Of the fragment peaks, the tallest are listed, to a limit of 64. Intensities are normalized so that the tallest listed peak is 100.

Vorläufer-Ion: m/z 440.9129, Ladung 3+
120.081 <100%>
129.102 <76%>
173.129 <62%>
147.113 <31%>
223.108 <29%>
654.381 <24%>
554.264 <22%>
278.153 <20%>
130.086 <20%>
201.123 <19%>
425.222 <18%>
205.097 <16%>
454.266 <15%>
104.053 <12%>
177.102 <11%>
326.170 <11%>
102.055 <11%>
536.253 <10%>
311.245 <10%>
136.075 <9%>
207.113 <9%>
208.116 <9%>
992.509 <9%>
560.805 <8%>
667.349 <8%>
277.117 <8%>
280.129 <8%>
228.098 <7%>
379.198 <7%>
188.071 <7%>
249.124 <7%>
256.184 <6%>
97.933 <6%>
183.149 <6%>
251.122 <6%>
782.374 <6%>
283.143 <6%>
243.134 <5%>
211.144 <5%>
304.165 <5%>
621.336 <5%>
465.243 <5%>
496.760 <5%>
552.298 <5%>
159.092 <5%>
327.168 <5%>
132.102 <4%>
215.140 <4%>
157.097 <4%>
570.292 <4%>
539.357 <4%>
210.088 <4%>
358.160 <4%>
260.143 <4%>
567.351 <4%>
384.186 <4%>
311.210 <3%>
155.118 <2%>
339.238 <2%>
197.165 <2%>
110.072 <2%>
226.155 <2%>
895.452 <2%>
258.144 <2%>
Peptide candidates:
  SLKPLDIEFMK (0.99)
Intensity explained: 73%
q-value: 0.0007
Organism: Nematostella vectensis
Precursor neutral mass: 1319.717 Da
Cleavage: one end was not made by the enzyme
Matched peaks: imm. F 120.081, y1-H2O 129.102, a2 173.129, y1 147.113, b6 654.381, y4 554.264, y2 278.153, y1-NH3 130.086, b2 201.123, y3 425.222, internal KPLD 454.266, imm. M 104.053, internal PLD 326.170, imm. E 102.055, y4-H2O 536.253, y8 992.509, y9^2+ 560.805, y5 667.349, internal EF 277.117, internal EF-CO 249.124, internal PL-CO 183.149, y6 782.374, internal IE 243.134, internal PL 211.144, y8^2+ 496.760, y9-NH3^2+ 552.298, internal IE-CO 215.140, b5 539.357, internal DIE 358.160, y2-H2O 260.143, b3-H2O 311.210, internal LKP 339.238, internal KP 226.155, y7 895.452

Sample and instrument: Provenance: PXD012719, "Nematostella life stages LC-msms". The biological material was derived from Nematostella vectensis. Peptides were produced with trypsin as the protease. Recorded with HCD fragmentation (instrument: Q Exactive).